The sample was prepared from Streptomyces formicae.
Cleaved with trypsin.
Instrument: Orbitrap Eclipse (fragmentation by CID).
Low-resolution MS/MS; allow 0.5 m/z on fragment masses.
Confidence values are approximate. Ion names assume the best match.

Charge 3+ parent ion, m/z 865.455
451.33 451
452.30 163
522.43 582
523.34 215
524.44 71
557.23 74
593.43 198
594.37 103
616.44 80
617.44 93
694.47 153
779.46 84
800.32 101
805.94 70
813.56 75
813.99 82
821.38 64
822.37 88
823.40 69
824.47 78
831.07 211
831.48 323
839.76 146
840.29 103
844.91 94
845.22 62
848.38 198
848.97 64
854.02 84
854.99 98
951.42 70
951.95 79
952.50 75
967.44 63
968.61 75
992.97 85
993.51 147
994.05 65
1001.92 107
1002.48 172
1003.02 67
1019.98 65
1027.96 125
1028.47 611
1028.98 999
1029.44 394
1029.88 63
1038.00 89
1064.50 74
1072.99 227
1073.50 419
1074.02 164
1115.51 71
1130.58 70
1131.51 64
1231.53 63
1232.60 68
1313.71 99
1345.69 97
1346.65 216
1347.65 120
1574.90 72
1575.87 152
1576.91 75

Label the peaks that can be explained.
m/z 451.33: y1
m/z 452.30: y1 iso1
m/z 522.43: y2
m/z 523.34: y2 iso1
m/z 593.43: y3
m/z 594.37: y3 iso1
m/z 616.44: y9-H2O^2+ or b8^2+
m/z 694.47: y4
m/z 822.37: b12^2+
m/z 848.38: b5-H2O
m/z 952.50: y6
m/z 967.44: b6
m/z 1001.92: b15^2+
m/z 1027.96: b16-H2O^2+
m/z 1072.99: b17^2+
m/z 1130.58: b7
m/z 1231.53: b8
m/z 1232.60: y9-NH3
m/z 1345.69: b9

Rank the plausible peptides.
[TMTpro]-DGFELTYTNPLSEETAAK[TMTpro]
Reliability: 99%
Could also be: nothing close

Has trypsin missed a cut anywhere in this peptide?
Zero missed sites.